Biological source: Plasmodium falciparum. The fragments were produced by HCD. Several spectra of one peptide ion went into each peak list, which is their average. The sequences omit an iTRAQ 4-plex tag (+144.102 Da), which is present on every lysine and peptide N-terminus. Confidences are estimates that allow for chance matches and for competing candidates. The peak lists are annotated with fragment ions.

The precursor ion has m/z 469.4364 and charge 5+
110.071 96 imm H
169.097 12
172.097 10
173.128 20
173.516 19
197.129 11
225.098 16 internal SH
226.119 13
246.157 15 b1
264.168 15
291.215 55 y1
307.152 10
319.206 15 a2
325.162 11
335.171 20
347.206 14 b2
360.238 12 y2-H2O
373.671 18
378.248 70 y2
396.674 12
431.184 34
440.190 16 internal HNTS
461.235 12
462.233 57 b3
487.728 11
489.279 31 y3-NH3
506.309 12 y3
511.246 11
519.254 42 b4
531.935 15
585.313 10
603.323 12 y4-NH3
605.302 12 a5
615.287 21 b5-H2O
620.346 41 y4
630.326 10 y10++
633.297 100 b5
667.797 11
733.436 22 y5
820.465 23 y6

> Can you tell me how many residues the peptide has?
Residues: 20.

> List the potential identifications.
TTDGNVGTGHNTSHSLNQSK [almost certain, 99%]